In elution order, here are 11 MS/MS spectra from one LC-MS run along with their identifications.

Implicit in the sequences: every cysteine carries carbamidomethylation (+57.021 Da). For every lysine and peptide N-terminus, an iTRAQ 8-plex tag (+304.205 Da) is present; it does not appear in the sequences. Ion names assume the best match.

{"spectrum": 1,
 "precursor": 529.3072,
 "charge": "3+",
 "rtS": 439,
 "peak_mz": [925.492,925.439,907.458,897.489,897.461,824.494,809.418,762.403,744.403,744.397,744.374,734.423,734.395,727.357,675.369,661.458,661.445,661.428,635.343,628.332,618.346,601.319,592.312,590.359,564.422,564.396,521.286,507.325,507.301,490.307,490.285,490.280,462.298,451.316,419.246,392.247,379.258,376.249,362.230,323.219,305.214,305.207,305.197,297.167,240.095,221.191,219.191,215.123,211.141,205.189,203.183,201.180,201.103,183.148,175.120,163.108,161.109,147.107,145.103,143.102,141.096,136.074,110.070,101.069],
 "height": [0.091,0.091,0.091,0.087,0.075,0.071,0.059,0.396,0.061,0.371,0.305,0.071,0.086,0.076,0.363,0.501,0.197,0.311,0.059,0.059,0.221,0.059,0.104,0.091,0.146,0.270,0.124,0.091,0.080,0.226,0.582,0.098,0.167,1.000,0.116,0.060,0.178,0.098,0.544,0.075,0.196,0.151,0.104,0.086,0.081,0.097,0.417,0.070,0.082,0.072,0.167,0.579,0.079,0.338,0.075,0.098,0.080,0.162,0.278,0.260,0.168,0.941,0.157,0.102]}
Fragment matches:
451.316 y1
564.396 y2
661.458 y3
362.230 b1
490.285 b2
618.346 b3
675.369 b4
762.403 b5
601.319 b3-17
744.397 b5-18
907.458 b6-18
462.298 a2
590.359 a3
183.148 internal-PI-28
211.141 internal-PI
101.069 immonium Q
136.074 immonium Y
Candidate peptides: {"GQQGSYPIK": "99%"}

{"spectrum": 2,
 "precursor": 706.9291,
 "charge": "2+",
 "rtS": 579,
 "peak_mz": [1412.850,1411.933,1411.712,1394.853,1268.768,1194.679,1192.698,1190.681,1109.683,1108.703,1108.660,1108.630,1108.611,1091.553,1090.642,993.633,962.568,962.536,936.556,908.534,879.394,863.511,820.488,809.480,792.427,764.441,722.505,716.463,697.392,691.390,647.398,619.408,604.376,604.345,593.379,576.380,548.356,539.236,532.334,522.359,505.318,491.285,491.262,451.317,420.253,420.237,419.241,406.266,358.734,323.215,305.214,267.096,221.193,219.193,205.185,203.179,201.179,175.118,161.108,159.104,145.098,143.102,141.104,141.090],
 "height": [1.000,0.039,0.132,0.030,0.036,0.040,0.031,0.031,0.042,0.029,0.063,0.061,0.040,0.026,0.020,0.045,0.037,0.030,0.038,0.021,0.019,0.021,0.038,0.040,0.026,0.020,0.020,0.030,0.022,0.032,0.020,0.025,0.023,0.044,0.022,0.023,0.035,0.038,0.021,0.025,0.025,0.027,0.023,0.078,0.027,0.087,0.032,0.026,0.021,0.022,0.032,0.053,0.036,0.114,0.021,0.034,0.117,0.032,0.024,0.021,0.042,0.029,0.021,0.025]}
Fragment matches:
451.317 y1
522.359 y2
993.633 y7
420.237 b1
491.285 b2
691.390 b4
792.427 b5
962.536 b7
764.441 a5
1412.850 precursor
305.214 tag ion
Candidate peptides: {"DALSTVAK": "90%"}

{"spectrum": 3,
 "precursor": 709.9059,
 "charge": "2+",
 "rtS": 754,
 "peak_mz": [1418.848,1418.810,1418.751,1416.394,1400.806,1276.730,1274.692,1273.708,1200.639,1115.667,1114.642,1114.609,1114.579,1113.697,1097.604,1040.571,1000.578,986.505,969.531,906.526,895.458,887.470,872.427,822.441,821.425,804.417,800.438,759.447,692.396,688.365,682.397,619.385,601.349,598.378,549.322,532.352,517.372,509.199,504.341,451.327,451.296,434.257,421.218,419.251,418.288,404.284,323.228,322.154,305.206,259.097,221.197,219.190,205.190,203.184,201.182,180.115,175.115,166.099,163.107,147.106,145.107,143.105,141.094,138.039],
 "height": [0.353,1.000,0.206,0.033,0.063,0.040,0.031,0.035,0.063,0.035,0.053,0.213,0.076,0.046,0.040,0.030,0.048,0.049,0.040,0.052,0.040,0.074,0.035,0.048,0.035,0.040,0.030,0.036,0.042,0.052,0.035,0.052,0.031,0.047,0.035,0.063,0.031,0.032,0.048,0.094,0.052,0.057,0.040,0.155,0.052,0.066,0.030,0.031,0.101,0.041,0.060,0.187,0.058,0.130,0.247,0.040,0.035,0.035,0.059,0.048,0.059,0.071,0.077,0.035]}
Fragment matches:
598.378 y2
800.438 y4
887.470 y5
419.251 b1
821.425 b5
601.349 b3-18
504.341 a2
Candidate peptides: {"NLSSDFK": "90%"}

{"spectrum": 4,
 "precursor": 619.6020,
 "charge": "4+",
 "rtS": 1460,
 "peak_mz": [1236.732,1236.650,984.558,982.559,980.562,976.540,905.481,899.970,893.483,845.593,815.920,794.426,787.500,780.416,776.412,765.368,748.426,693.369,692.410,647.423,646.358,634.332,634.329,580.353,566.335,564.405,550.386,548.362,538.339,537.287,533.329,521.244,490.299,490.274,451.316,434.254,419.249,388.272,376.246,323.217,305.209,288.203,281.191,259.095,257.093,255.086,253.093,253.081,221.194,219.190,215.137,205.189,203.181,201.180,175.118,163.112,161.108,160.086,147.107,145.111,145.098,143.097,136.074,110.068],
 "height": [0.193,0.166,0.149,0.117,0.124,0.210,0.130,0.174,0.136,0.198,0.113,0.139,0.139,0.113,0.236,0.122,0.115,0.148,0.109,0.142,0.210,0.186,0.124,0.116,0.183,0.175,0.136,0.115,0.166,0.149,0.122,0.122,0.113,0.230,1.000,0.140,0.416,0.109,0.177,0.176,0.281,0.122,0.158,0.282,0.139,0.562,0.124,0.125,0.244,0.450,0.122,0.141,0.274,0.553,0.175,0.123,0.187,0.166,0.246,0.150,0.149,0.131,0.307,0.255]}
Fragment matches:
451.316 y1
564.405 y2
845.593 y5
693.369 b4
794.426 b5
893.483 b6
815.920 b13^2
899.970 b15^2
776.412 b5-18
976.540 b7-18
Candidate peptides: {"TTGETVTIVGDHDPALLK": "90%"}

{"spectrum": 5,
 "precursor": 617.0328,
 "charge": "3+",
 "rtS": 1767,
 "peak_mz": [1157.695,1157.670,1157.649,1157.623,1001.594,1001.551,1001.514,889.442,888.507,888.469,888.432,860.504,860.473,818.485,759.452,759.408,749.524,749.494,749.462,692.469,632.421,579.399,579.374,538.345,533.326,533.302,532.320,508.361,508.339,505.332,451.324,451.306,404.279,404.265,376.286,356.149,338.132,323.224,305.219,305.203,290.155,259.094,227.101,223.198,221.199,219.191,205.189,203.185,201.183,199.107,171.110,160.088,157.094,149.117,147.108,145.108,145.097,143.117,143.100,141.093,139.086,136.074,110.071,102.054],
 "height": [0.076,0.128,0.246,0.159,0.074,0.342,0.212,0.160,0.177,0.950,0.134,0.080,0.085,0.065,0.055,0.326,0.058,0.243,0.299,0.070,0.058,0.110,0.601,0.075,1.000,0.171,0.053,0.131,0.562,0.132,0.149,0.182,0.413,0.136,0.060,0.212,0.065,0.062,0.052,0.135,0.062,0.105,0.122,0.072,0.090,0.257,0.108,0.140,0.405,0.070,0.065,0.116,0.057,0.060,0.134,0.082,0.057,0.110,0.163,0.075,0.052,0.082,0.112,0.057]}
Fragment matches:
451.324 y1
508.339 y2
579.374 y3
692.469 y4
749.494 y5
404.279 b1
533.326 b2
759.408 b4
888.469 b5
1001.551 b6
1157.623 b8
376.286 a1
505.332 a2
860.473 a5
259.094 internal-EE
356.149 internal-EPE
102.054 immonium E
Candidate peptides: {"VEPEEIVGIAGK": "99%"}

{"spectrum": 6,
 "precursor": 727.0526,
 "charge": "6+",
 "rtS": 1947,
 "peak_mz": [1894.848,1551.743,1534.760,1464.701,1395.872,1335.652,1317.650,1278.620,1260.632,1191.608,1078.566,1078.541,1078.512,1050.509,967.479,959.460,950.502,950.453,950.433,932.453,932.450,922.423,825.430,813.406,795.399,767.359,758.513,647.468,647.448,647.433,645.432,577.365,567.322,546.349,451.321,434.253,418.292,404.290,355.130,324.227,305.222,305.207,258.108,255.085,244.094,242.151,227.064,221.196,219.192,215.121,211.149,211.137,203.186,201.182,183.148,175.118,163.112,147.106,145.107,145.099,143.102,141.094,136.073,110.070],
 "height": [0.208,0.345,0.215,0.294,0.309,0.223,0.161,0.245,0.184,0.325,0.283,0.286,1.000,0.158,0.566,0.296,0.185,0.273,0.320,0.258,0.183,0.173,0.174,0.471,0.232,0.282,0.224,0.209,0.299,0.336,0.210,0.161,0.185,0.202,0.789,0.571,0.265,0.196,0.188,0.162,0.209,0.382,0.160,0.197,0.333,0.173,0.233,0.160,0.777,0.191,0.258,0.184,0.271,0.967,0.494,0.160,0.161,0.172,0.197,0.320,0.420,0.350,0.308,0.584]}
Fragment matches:
451.321 y1
647.433 y3
324.227 y3^2
434.253 b1
813.406 b4
950.453 b5
1078.512 b6
1191.608 b7
1278.620 b8
1335.652 b9
1464.701 b10
1551.743 b11
932.450 b5-18
1260.632 b8-18
1317.650 b9-18
767.359 b11-18^2
1894.848 b14-18
577.365 internal-SGK
110.070 immonium H
136.073 immonium Y
Candidate peptides: {"EYESHQLSGESMETPLLQDQELLGDSGKPVK": "90%"}

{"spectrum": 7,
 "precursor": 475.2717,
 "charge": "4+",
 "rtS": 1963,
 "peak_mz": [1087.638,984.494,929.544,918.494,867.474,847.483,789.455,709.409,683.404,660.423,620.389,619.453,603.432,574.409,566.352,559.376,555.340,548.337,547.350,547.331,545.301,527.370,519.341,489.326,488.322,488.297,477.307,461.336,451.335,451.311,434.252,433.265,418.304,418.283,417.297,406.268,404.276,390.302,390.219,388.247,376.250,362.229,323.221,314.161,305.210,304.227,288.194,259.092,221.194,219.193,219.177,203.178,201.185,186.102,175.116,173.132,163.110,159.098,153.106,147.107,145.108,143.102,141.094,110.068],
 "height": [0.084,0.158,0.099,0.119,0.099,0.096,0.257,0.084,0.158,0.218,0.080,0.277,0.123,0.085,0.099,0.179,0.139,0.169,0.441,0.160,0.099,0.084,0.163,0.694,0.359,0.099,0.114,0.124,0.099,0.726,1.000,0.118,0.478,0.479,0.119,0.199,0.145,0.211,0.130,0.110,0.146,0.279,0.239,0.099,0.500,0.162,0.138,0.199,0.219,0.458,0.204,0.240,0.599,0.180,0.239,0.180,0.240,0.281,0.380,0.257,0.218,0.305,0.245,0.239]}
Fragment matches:
451.311 y1
709.409 y4
867.474 y6
434.252 b1
547.331 b2
660.423 b3
789.455 b4
918.494 b5
548.337 y2-17
390.219 y5-17^2
519.341 a2
305.210 tag ion
Candidate peptides: {"ELIEEIASGSNK": "99%"}

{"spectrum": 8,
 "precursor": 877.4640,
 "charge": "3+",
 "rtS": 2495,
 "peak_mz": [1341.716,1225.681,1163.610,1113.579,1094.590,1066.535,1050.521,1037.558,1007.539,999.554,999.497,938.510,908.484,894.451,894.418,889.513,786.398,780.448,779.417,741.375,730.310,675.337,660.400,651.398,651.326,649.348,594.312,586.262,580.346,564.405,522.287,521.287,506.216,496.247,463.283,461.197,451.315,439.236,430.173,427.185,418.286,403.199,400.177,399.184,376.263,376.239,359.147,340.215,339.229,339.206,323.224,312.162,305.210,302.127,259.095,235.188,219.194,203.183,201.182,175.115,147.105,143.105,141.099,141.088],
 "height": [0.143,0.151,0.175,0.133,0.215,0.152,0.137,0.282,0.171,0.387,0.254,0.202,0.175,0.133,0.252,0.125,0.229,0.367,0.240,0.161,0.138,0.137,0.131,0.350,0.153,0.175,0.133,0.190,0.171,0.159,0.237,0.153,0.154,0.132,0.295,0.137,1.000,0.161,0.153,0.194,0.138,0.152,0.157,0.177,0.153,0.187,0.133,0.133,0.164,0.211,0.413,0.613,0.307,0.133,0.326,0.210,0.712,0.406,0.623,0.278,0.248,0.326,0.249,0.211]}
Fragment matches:
521.287 y4
649.348 y5
786.398 y6
999.497 y8
1225.681 y10
463.283 b2
594.312 b3
779.417 b5
894.418 b6
305.210 tag ion
Candidate peptides: {"ASMGQDLSPVDLINVHQFAQR": "90%"}

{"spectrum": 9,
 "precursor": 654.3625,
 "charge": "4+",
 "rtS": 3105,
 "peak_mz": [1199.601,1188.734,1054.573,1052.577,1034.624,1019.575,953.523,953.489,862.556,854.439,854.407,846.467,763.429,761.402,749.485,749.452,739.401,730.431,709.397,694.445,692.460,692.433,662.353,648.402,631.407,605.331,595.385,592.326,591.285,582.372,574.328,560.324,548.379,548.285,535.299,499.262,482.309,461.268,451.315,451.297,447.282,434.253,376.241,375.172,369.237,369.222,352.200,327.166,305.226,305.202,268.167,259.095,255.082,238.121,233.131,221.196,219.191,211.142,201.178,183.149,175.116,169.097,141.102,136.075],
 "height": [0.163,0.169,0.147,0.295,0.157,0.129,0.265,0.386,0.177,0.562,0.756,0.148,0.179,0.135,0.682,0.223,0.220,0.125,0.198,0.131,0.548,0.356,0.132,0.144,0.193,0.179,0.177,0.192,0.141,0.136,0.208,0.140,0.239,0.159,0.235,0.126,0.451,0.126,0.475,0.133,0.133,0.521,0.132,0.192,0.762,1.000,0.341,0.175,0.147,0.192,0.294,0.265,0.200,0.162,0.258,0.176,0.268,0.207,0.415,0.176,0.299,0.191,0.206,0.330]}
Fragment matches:
175.116 y1
369.222 y3
482.309 y4
595.385 y5
692.433 y6
749.452 y7
862.556 y8
1034.624 y10
434.253 b1
535.299 b2
592.326 b3
739.401 b4
854.407 b5
953.489 b6
1052.577 b7
1199.601 b8
352.200 y3-17
327.166 internal-PGTA
Candidate peptides: {"ETGFDVVM(+15.99)INPGTALGPLIPPR": "98%"}

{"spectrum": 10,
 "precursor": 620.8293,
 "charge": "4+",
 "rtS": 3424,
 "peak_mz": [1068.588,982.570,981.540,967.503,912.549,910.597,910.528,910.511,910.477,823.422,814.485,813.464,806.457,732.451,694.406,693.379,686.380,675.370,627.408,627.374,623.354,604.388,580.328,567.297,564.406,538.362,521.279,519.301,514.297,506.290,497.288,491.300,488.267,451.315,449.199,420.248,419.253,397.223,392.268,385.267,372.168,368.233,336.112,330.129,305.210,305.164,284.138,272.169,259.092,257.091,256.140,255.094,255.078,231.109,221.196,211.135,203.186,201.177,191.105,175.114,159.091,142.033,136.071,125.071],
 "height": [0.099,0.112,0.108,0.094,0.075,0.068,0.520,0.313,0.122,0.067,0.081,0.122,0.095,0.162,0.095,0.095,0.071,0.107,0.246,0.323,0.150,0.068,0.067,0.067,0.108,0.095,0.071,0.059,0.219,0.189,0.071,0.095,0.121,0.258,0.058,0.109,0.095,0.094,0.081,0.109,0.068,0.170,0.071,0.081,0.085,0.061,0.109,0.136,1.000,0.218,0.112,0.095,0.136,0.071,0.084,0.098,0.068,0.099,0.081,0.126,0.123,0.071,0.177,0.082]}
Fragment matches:
623.354 y5
823.422 y7
910.477 y8
967.503 y9
419.253 b1
506.290 b2
732.451 b4
305.164 y2-17
519.301 y4-17
Candidate peptides: {"NSLLYGDLYGIGSEASTIFR": "90%"}

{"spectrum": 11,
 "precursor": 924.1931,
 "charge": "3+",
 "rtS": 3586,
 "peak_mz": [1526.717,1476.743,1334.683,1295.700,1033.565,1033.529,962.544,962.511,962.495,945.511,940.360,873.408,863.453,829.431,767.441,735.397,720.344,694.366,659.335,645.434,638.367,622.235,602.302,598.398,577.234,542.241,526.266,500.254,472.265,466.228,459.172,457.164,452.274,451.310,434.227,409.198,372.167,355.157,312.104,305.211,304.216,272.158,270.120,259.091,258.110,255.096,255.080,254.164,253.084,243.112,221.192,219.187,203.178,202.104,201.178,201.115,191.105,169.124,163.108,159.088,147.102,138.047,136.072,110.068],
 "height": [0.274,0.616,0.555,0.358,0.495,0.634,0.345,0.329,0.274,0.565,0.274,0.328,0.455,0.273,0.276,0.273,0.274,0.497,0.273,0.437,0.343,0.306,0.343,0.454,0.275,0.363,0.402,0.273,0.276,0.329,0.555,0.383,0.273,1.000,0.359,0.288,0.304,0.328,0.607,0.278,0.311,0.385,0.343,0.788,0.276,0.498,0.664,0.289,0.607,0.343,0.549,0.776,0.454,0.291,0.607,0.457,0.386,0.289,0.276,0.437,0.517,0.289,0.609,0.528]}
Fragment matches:
451.310 y1
598.398 y2
863.453 b6
962.511 b7
1033.529 b8
1334.683 b11
1476.743 b13
305.211 tag ion
Candidate peptides: {"STPGSEVAAETAAALAAASLVFK": "90%"}

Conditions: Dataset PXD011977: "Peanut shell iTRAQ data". Taxonomy: Arachis hypogaea. Proteomic identification and quantitation of peanut shells under different treatment conditions. Samples were iTRAQ-labelled, pooled into two multiplexed sets, and each set was separated into high-pH reversed-phase fractions analysed by LC-MS/MS. Recorded for this sample: run type: fraction series; material: shell; extract: high-pH reversed-phase peptide fraction; itraq channels: mixed treatment conditions. The protease used was trypsin. The instrument in this experiment was TripleTOF 5600.